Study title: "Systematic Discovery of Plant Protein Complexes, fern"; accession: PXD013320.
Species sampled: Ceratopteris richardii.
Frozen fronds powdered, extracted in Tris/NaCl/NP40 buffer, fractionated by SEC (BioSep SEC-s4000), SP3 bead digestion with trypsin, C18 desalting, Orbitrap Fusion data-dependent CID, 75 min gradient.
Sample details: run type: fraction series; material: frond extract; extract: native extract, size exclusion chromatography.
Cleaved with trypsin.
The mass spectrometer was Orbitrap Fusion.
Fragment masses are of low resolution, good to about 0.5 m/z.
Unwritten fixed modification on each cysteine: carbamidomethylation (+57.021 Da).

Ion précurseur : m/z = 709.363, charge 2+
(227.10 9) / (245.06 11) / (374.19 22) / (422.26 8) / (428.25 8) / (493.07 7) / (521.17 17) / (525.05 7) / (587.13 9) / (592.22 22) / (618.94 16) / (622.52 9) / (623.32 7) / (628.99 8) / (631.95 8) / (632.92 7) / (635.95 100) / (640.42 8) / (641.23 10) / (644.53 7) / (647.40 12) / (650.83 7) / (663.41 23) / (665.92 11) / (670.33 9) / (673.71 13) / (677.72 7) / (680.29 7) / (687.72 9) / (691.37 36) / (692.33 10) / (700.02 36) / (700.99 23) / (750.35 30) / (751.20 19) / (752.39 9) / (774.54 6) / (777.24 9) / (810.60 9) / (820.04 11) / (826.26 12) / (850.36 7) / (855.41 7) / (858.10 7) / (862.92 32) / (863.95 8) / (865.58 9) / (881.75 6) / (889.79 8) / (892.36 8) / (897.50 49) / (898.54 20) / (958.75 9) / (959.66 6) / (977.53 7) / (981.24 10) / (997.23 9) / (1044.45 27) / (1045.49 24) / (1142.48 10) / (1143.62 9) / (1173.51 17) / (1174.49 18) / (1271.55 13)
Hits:
#1 FPEFFSAGLFQK 0.99
Chemical formula: C71H96N14O17
Intensity explained: 48%
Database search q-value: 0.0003
From protein: Saccharopine dehydrogenase NADP binding domain-containing protein (KP509_19G051700, A0A8T2SK55)
Species: Ceratopteris richardii
Neutral mass: 1416.711 Da
Peak labels:
227.10  b(2)-18
245.06  b(2)
374.19  b(3)
422.26  y(3)
493.07  a(4)
521.17  b(4)
592.22  y(5)
635.95  y(11)(2+)
663.41  y(6)
700.02  precursor-18(2+)
750.35  y(7)
751.20  y(7)+i
826.26  b(7)
855.41  a(8)
897.50  y(8)
898.54  y(8)+i
1044.45  y(9)
1173.51  y(10)
1271.55  b(11)